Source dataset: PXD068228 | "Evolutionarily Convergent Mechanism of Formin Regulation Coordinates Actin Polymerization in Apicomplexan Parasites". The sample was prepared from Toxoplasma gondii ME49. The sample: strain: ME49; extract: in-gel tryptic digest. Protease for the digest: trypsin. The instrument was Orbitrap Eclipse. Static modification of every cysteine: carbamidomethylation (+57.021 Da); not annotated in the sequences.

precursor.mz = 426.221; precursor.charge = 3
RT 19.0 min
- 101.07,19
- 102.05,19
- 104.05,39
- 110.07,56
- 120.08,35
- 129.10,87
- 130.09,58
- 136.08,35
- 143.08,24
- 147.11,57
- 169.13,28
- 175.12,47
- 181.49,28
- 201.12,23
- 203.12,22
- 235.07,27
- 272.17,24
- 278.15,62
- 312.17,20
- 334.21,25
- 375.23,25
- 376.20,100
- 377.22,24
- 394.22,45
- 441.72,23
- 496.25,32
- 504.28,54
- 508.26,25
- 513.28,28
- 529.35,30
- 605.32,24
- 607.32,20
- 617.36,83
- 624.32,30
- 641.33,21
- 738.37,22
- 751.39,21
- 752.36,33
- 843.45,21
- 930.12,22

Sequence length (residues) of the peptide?
10 residues long.

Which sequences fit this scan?
QLRDQQMVMK
Conf.: 99%

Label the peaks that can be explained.
147.11 y1, 278.15 y2, 377.22 y3, 508.26 y4, 513.28 b4, 641.33 b5, 129.10 y1-H2O, 130.09 y1-NH3, 496.25 b4-NH3, 624.32 b5-NH3, 312.17 b5-H2O²⁺, 751.39 b6-H2O, 752.36 b6-NH3, 376.20 b6-H2O²⁺, 441.72 b7-H2O²⁺, 101.07 a1, 104.05 Imm-M

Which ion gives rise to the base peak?
Identity of m/z 376.20: b6-H2O²⁺ - the first 6 residues (QLRDQQ), charge 2+ after loss of water.

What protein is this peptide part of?
Preprotein translocase Sec61, putative (TGME49_269980, A0A125YSW4), residues 394 to 403.

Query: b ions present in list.
b4 and b5.